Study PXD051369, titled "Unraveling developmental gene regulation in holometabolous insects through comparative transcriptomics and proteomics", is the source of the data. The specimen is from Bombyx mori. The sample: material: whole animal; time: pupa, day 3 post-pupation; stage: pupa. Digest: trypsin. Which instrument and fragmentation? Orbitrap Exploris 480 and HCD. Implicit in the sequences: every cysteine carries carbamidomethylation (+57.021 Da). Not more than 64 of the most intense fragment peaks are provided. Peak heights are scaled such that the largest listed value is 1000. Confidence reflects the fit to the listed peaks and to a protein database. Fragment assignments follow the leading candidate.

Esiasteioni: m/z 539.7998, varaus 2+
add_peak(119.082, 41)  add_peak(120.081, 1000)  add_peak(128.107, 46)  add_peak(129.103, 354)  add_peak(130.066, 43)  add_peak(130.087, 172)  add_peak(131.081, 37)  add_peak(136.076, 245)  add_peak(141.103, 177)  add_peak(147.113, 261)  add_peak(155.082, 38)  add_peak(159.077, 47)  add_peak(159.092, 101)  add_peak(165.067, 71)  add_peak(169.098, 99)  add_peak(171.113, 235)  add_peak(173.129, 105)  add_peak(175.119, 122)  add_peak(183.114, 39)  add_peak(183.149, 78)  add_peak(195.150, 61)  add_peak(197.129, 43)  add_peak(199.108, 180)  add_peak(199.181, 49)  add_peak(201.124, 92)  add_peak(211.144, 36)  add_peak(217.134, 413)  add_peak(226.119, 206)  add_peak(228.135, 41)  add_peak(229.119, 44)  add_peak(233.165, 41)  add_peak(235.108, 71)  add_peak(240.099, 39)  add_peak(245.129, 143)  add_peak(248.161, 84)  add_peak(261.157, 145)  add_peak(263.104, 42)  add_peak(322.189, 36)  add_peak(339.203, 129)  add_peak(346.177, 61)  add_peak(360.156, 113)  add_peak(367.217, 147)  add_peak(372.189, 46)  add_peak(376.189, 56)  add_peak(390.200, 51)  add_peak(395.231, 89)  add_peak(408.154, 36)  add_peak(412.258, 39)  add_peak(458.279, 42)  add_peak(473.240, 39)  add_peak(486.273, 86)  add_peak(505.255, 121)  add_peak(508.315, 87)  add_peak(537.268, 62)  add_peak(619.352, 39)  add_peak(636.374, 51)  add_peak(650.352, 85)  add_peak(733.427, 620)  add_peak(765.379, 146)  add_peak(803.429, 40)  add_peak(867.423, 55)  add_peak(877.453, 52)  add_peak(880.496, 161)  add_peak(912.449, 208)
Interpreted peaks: y1 +K (147.113) | y2 +T (248.161) | y3 +F (395.231) | y4 +I (508.315) | y5 +Q (636.374) | y6 +P (733.427) | y6++ (367.217) | y7 +F (880.496) | b2 +TP (199.108) | b3 +F (346.177) | y1-H2O (129.103) | y1-NH3 (130.087) | y5-NH3 (619.352) | a2 (171.113) | internal PF-CO (217.134) | internal PQ (226.119) | internal PF (245.129) | internal PQI (339.203) | internal FPQI (486.273) | immonium F (120.081)
Best match: TPFPQIFTK
Est. probability: 99%
Alternative assignments: none
Mods: none
Molecular formula: C53H79N11O13
Theoretical neutral mass: 1077.5859 Da
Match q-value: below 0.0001
From protein: Protein misato (A0A8R2ARS5)
Residues: 453-461
Organism: Bombyx mori
Order not fixed by the main ion series: T1-P2